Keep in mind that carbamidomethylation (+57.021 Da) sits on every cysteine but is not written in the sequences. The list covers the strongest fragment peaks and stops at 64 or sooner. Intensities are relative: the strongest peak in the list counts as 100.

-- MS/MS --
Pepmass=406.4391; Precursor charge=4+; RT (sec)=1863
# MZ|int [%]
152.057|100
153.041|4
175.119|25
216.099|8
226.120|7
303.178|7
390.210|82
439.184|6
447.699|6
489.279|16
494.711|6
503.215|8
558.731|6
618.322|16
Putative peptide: MTEHGHSPQEVSQR (prob. 90%)
PTMs: none; Molecular formula: C65H103N23O24S; Error: +0.4 ppm; Cleavages seen: 6 of 13; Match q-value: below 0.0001; Protein match: Integral membrane protein (SPO3138, Q5LNR5); Taxon: Ruegeria pomeroyi; Neutral mass: 1621.727 Da; Order not shown by the fragments: M1-P8
What each peak is: 175.119: y1, 216.099: internal SQ, 226.120: internal PQ, 303.178: y2, 390.210: y3, 439.184: b8++, 489.279: y4, 503.215: b9++, 558.731: b10-H2O++, 618.322: y5

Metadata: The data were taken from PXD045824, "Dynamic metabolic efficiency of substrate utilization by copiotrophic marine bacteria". Species in the dataset: Alteromonas macleodii and Ruegeria pomeroyi DSS-3. Sample conditions: strain: DSS-3; material: cells; medium: glucose + acetate. Cleavage enzyme: trypsin. Recorded on Orbitrap Fusion.